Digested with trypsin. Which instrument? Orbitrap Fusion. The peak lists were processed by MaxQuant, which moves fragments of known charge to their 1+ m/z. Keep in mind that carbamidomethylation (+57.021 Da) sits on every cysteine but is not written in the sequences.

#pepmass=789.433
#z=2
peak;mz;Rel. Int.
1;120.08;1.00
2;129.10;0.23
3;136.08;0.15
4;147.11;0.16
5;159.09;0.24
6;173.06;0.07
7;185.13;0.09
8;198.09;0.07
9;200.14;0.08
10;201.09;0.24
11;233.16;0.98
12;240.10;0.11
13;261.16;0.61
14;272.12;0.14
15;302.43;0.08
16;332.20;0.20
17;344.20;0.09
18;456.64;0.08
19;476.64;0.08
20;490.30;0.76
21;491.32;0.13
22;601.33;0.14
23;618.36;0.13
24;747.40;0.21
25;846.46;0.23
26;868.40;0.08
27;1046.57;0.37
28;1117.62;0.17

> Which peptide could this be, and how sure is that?
FLAEASLVEQPFVK, probability 0.99

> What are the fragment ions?
120.08 imm. F; 129.10 y1-H2O+; 147.11 y1+; 185.13 internal LA; 201.09 internal AE; 233.16 a2+; 261.16 b2+; 272.12 internal AEA; 332.20 b3+; 344.20 internal PFV; 490.30 y4+; 601.33 y5-NH3+; 618.36 y5+; 747.40 y6+; 1117.62 y10+

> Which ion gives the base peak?
That's imm. F at m/z 120.08, in other words the immonium ion of phenylalanine.